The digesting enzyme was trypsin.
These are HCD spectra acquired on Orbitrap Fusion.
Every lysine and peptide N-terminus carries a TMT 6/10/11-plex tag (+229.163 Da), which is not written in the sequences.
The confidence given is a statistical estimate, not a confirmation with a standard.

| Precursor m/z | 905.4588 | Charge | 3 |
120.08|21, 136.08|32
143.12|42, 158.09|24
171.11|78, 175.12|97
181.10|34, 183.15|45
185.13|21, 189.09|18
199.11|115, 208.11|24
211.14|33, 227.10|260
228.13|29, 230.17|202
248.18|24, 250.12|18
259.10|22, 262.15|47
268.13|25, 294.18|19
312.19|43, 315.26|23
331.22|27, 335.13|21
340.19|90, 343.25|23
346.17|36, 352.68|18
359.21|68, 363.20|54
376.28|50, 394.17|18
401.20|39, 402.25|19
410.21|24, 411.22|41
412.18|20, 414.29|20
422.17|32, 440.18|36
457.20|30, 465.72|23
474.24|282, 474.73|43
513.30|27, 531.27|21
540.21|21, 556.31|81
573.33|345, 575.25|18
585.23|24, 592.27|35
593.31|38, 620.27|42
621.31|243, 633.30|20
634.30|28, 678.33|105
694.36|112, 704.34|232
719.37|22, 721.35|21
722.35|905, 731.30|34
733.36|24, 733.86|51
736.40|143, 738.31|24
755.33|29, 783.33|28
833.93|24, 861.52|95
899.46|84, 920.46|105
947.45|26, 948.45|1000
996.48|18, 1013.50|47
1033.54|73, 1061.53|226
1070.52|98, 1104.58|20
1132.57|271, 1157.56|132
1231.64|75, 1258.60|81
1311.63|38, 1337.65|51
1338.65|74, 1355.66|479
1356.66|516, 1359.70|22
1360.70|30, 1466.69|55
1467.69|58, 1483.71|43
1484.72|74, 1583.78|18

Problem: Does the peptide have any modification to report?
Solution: No, none.

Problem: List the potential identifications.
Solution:
- EDFTPELAVQPTSGNYYPITSR (prob. 99%)

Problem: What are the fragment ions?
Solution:
mz,ion
120.08,imm. F
136.08,imm. Y
143.12,int(AV-CO)
158.09,y1-NH3
171.11,int(AV)
175.12,y1
181.10,int(TP-H2O)
183.15,int(PI-CO)
185.13,int(LA)
189.09,int(TS)
199.11,int(TP)
211.14,int(PI)
227.10,int(PE)
228.13,int(VQ)
230.17,cleaved tag
259.10,int(SGN)
262.15,y2
294.18,int(PIT-H2O)
312.19,int(PIT)
331.22,a1
335.13,int(GNY)
340.19,int(PEL)
346.17,y3-NH3
359.21,b1
363.20,y3
411.22,int(PELA)
422.17,int(SGNY)
457.20,int(PTSGN)
474.24,b2
556.31,y5-NH3
573.33,y5
593.31,a3
620.27,int(PTSGNY)
621.31,b3
678.33,y12^2
694.36,a4
704.34,b4-H2O
719.37,y6-NH3
722.35,b4
733.36,y13-H2O^2
736.40,y6
899.46,y7
920.46,a6
948.45,b6
996.48,y8-NH3
1013.50,y8
1033.54,a7
1061.53,b7
1070.52,y9
1104.58,a8
1132.57,b8
1157.56,y10
1231.64,b9
1258.60,y11
1337.65,y12-H2O
1338.65,y12-H2O 13C
1355.66,y12
1356.66,y12 13C
1359.70,b10
1360.70,b10 13C
1466.69,y13-NH3
1467.69,y13-NH3 13C
1483.71,y13
1484.72,y13 13C

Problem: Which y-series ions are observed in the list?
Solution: y1, y2, y3, y5, y6, y7, y8, y9, y10, y11, y12 and y13.

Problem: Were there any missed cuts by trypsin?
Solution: The peptide contains none.

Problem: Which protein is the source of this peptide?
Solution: Alpha-mannosidase (LManV, Q9VLI0), residues 731 to 752.